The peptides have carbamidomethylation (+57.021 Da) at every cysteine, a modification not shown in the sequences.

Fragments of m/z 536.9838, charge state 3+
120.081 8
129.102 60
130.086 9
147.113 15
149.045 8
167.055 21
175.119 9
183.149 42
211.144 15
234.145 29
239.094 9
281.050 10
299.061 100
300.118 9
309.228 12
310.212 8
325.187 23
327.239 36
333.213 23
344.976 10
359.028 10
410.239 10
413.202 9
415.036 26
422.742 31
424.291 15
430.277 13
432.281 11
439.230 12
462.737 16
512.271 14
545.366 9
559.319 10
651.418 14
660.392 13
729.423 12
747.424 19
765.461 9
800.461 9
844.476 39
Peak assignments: 147.11 y1 | 234.15 y2 | 333.21 y3 | 432.28 y4 | 545.37 y5 | 660.39 y6 | 747.42 y7 | 844.48 y8 | 422.74 y8²⁺ | 327.24 b3 | 424.29 b4 | 651.42 b6 | 765.46 b7 | 129.10 y1-H2O | 130.09 y1-NH3 | 211.14 b2-NH3 | 309.23 b3-H2O | 310.21 b3-NH3 | 300.12 int PSD | 325.19 int PIN | 413.20 int PSDL | 439.23 int PINN | 512.27 int PSDLV
Candidate: KVVPINNPSDLVVSK
Probability: 0.99
Competing matches: -
Formula: C72H125N19O22 | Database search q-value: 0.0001 | Organism: Roseburia intestinalis | Observed mass: 1607.930 Da

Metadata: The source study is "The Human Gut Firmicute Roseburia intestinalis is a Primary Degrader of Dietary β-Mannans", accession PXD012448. Organism of origin: Roseburia intestinalis L1-82. Sample conditions: strain: L1-82; genome: PRJNA30005; medium: YCFA with 0.5% glucose; time: mid-exponential phase. Protein digestion was performed with trypsin. The measurements used Q Exactive as the mass spectrometer and HCD for fragmentation.